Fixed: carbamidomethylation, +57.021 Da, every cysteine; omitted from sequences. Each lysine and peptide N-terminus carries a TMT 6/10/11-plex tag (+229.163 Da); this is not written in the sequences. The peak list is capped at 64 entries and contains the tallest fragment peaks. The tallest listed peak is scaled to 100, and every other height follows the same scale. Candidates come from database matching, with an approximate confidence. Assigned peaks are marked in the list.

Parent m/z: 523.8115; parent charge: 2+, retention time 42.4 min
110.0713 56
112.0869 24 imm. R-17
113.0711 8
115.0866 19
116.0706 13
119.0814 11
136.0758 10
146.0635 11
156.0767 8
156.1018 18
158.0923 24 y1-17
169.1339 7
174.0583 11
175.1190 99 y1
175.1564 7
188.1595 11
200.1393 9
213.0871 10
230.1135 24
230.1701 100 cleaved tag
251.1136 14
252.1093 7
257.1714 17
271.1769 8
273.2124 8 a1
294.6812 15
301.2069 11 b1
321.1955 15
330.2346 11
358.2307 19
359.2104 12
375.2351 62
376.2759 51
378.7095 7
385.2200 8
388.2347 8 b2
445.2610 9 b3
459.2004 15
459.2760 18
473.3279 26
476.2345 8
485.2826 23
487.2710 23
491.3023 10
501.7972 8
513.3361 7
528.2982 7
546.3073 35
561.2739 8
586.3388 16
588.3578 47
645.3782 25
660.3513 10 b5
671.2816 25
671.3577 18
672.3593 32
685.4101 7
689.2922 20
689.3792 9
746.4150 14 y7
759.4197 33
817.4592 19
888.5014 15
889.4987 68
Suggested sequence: ASGNTLVR
Certainty: 90%
Chemical formula: C41[13C]4H80N13[15N]O14
Theoretical neutral mass: 1045.6083 Da
Bonds covered: 5 of 7
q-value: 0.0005
Protein's organism: Homo sapiens
Precursor neutral mass: 1045.608 Da

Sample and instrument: The biological source of the sample is Homo sapiens. Experimental condition: strain: HEK293; material: cell lysate; treatment: anti-myc co-immunoprecipitation (PMP22 bait); extract: anti-myc immunoprecipitate; method: TMT 6-plex, MudPIT LC-MS/MS. Digest: trypsin. Fragmentation by HCD.